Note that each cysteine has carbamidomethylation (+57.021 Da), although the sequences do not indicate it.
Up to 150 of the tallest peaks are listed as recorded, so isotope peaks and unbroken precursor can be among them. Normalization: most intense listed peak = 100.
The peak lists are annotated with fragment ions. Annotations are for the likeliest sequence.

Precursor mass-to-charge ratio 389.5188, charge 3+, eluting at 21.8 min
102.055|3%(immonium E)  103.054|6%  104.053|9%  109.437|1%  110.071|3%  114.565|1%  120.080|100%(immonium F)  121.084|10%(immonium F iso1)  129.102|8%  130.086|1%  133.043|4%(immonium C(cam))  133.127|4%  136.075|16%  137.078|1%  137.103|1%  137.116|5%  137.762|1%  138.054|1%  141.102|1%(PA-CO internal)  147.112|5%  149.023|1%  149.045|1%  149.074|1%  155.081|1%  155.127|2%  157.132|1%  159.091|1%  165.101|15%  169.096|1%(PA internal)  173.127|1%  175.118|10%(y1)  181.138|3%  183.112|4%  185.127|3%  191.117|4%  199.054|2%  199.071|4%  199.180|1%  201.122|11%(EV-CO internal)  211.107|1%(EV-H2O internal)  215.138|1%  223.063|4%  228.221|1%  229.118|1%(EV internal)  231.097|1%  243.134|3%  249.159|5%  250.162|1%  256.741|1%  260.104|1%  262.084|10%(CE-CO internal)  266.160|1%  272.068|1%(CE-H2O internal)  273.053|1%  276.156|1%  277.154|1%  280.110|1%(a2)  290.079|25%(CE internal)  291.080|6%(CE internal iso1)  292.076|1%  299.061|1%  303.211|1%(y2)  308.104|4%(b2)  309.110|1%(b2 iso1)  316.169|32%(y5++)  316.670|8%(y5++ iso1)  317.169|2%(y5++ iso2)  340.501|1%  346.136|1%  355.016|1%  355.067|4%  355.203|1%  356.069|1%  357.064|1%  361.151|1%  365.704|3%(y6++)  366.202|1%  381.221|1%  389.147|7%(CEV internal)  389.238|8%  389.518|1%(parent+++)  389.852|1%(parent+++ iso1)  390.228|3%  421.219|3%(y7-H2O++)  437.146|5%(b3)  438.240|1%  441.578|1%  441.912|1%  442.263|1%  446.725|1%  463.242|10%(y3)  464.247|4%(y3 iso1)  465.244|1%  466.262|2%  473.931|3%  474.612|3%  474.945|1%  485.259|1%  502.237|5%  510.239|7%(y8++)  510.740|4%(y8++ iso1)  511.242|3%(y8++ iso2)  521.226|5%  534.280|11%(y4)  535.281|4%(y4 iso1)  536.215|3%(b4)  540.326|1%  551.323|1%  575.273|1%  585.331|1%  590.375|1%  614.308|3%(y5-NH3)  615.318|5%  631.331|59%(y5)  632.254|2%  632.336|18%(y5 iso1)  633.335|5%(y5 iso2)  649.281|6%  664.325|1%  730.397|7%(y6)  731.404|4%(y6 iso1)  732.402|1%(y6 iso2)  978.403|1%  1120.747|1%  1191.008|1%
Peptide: FCEVPACKR (0.99)
Modified residues: only the fixed ones | Calculated monoisotopic mass: 1165.5372 Da | Backbone bonds with an ion: 8 of 8 | From protein: Origin recognition complex subunit 1 (ORC1, Q13415) | Residues: 92-100

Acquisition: The sample was obtained from Homo sapiens. Conditions of this sample: extract: whole proteome; method: triplex SILAC (light/medium/heavy), basic reversed-phase fractionation, Q Exactive; silac mix: light lenalidomide 1 uM, medium lenalidomide 10 uM, heavy DMSO; fraction: 18. The proteins were cleaved with trypsin. Precursor fragmentation: HCD.